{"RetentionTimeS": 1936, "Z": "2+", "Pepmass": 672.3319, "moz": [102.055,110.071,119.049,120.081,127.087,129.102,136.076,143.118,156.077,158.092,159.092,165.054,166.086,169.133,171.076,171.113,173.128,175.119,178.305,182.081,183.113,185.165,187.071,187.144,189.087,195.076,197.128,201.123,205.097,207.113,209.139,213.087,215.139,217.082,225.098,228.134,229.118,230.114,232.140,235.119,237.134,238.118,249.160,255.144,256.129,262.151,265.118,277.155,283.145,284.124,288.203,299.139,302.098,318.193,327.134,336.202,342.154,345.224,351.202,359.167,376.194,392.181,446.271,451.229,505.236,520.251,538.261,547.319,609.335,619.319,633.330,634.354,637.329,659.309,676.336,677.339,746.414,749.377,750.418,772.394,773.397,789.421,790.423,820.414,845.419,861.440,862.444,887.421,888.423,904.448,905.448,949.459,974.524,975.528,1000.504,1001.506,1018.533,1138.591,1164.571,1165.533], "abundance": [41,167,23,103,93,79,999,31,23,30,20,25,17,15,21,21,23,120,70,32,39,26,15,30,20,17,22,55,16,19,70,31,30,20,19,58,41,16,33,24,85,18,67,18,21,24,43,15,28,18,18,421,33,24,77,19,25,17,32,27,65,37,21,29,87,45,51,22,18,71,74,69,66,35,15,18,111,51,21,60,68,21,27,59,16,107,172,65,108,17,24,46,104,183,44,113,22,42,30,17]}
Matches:
#1 YYLDLK(+43.01)ENSR (prob. 75%)
Precursor neutral mass: 1342.649 Da
Annotation:
102.055 → immonium E
136.076 → immonium Y
158.092 → y1-NH3
175.119 → y1
262.151 → y2
299.139 → a2
327.134 → b2
359.167 → y3-NH3
376.194 → y3
392.181 → int(YLD)
505.236 → y4
659.309 → y5-NH3
676.336 → y5
772.394 → y6-NH3
789.421 → y6
887.421 → y7-NH3
904.448 → y7
1000.504 → y8-NH3

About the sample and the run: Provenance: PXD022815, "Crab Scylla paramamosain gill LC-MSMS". This sample is of Scylla paramamosain origin. Cleavage enzyme: trypsin. The mass spectrometer used was Orbitrap Fusion Lumos, with HCD as the fragmentation method.